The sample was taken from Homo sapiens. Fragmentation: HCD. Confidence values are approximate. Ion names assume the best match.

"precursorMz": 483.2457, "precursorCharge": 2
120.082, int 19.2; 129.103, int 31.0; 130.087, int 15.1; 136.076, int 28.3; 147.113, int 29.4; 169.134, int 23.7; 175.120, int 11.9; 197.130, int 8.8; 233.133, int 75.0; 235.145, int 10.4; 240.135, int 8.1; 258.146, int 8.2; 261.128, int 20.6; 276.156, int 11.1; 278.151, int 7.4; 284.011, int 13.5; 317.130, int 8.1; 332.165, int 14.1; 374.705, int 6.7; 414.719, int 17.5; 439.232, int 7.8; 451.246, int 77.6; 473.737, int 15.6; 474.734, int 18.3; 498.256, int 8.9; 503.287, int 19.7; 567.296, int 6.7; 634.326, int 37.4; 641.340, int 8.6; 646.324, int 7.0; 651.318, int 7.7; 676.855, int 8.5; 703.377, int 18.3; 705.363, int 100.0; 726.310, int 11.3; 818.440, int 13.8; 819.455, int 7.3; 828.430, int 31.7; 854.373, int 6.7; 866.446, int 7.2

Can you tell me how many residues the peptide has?
Number of residues: 8.

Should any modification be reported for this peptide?
Yes, the peptide carries oxidation on M1.

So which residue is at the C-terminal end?
K, lysine.

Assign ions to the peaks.
* 129.103 = y1-H2O
* 130.087 = y1-NH3
* 147.113 = y1
* 197.130 = b2-CH4SO
* 233.133 = a2
* 258.146 = y2-H2O
* 261.128 = b2
* 276.156 = y2
* 317.130 = int. AMN
* 332.165 = b3
* 451.246 = p-CH4SO++
* 474.734 = p-NH3++
* 503.287 = y4
* 634.326 = y5
* 705.363 = y6
* 818.440 = y7

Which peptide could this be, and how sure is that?
M[Oxidation]LAMNIEK
Estimated confidence: 99%

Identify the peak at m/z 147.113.
It is y1 at m/z 147.113: the last residue (K), charge 1+.

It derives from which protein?
Eukaryotic translation initiation factor 3 subunit E (EIF3E, P60228), residues 417 to 424.

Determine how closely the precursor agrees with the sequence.
m/z calculated: 483.2434. Resulting error: +4.8 ppm.